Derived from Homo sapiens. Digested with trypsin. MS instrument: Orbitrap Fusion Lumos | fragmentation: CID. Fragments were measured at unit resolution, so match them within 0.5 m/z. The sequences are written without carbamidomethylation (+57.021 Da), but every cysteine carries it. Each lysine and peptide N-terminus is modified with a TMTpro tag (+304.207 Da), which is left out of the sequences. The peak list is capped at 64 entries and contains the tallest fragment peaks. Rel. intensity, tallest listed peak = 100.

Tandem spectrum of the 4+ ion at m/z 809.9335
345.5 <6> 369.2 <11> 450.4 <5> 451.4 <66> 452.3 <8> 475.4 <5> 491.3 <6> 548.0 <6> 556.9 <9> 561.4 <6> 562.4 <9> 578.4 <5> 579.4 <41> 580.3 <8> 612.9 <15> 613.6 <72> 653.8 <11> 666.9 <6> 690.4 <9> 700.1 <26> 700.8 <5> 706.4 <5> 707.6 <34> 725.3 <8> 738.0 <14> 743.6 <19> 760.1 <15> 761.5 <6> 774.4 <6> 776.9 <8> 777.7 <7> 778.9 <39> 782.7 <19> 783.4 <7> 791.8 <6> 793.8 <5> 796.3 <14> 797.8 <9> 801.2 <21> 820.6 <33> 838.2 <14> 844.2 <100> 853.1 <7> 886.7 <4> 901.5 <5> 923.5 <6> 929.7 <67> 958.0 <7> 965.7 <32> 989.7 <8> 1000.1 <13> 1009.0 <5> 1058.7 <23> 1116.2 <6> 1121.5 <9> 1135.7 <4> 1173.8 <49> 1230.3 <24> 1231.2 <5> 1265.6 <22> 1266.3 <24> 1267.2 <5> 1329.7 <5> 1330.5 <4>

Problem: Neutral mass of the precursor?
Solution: M = (m/z − 1.00728) × 4 = 3235.705 Da.

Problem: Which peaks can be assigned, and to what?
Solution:
613.6: b5++
451.4: y1
1173.8: b15++
579.4: y2
778.9: y4 or b8++
707.6: y3
965.7: b11++
1230.3: b16++
1058.7: b13++
1265.6: b17++
743.6: b7++
1000.1: b12-H2O++
556.9: b4++
690.4: y3-NH3
562.4: y2-NH3
452.3: y1 M+1
989.7: y6-NH3
776.9: y11++
580.3: y2 M+1
958.0: y14++
761.5: y4-NH3
1116.2: b14++
475.4: b3++
1135.7: y17-H2O++

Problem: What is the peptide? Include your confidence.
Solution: KPDYLPYAEDESVDDLAQQK
Posterior probability: 99%
Alternative assignments: none

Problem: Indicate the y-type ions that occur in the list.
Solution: y1, y2, y3, y11 and y14.

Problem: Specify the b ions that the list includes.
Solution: b3, b4, b5, b7, b11, b13, b14, b15, b16 and b17.